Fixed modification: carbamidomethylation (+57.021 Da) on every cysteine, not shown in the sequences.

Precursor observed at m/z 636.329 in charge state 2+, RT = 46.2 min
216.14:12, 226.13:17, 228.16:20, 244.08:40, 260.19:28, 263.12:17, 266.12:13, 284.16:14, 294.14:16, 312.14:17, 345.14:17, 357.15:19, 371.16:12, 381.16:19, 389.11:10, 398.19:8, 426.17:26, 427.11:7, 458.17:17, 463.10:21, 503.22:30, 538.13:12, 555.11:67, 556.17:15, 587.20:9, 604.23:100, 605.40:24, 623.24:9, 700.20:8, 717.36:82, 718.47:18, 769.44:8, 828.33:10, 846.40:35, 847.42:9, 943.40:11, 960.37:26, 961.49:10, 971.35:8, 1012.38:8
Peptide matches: {"[Gln->pyro-Glu]-QSINELTNEIK": "almost certain"}
Calculated monoisotopic mass: 1270.6405 Da
Backbone bonds with an ion: 7 of 10
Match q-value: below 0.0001
Protein match: Flotillin-like protein FloT (floT, O32076)
Peak assignments: y2 (260.19), a3 (284.16), b3-H2O (294.14), b3 (312.14), y3-H2O (371.16), y3 (389.11), a4 (398.19), b4 (426.17), b4 isotope (427.11), y4 (503.22), b5-NH3 (538.13), b5 (555.11), b5 isotope (556.17), y5-NH3 (587.20), y5 (604.23), y5 isotope (605.40), y6-NH3 (700.20), y6 (717.36), y6 isotope (718.47), b7 (769.44), y7 (846.40), y7 isotope (847.42), y8-NH3 (943.40), y8 (960.37), y8 isotope (961.49), b9 (1012.38)

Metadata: Organism of origin: Bacillus subtilis subsp. subtilis NCIB 3610 = ATCC 6051 = DSM 10. Conditions of this sample: strain: NCIB 3610; material: pellicle biofilm cells; time: 32 h. Proteins were subjected to digestion with trypsin. Ion dissociation was performed by HCD. Expect fragment mass errors of up to 0.5 m/z.